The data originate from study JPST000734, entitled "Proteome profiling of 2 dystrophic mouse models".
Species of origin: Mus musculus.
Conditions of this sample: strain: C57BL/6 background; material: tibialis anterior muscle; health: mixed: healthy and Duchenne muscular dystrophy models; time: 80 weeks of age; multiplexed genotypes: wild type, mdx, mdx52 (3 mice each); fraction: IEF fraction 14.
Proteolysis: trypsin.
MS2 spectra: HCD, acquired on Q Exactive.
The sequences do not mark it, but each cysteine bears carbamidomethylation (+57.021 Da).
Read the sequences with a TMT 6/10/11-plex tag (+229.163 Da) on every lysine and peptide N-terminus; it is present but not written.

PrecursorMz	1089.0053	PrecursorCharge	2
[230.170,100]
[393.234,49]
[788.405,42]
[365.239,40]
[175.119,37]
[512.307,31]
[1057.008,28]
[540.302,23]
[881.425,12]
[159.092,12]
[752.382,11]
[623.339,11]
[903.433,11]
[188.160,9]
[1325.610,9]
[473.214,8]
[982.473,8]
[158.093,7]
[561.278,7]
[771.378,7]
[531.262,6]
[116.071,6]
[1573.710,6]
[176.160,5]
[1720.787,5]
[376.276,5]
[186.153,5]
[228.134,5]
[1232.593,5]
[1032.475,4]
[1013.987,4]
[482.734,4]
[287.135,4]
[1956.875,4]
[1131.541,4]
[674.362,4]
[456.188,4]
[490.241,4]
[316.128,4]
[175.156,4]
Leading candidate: YFM[Oxidation]EQ[Deamidated]TVEDNLAWER, probability 80%; or YFM[Oxidation]EQTVEDNLAWER isolated at M+1, probability 15%
A deamidated peptide is hard to tell from a heavier isotope of the unmodified one.
Precursor neutral mass: 2175.996 Da
Matched peaks (top candidate):
ion	m/z
y1	175.12
y3	490.24
y4	561.28
y5	674.36
y6	788.41
y7	903.43
y8	1032.48
y9	1131.54
y10	1232.59
b1	393.23
b2	540.30
y1-NH3	158.09
y2-NH3	287.14
y3-NH3	473.21
y6-NH3	771.38
y13-CH4SO	1573.71
y14-CH4SO	1720.79
b3-CH4SO	623.34
b4-CH4SO	752.38
b5-CH4SO	881.43
b6-CH4SO	982.47
b9-CH4SO	1325.61
a1	365.24
a2	512.31
prec-CH4SO²⁺	1057.01
int. NL	228.13
int. WE	316.13
Imm-W	159.09
intact tag	230.17